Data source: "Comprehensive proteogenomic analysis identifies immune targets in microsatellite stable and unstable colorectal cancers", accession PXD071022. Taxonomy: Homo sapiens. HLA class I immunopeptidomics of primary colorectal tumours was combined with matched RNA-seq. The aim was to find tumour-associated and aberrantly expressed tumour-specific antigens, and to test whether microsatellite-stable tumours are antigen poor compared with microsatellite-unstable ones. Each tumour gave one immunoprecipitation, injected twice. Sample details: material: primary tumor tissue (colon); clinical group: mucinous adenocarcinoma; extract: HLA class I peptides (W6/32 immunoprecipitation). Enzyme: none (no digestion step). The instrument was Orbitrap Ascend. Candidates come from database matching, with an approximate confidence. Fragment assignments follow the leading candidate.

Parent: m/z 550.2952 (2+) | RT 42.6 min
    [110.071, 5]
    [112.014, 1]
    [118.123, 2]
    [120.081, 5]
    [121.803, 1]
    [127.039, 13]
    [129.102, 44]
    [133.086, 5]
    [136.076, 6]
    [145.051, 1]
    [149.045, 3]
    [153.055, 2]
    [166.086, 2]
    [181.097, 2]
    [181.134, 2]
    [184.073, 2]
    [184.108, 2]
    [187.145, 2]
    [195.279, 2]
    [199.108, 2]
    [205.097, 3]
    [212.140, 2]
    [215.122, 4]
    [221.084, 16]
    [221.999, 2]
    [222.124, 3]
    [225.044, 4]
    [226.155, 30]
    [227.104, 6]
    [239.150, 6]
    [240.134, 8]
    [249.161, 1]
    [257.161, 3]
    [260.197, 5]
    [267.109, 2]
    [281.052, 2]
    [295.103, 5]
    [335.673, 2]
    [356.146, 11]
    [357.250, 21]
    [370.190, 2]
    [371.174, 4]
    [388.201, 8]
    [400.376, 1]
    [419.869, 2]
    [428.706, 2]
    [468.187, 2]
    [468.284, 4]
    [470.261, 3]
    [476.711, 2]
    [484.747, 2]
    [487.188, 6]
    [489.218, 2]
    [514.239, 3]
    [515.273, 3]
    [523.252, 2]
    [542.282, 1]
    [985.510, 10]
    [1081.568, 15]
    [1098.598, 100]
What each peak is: b2-H2O 239.150, b2-NH3 240.134, b2 257.161, y2 260.197, y3 357.250, b3-H2O 370.190, b3-NH3 371.174, b3 388.201, y4-H2O 468.284, b8^2 484.747
ID: KQMPEEPKL (confidence 99%)
Modified residues: none
Calculated mass: 1098.5743 Da
Error: +1.4 ppm
Matched intensity: 15%
Cleavages seen: 5 of 8
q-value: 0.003
Protein: SEC23-interacting protein (SEC23IP, Q9Y6Y8)
Species: Homo sapiens
Observed mass: 1098.576 Da
Order not shown by the fragments: K1-Q2, P4-E6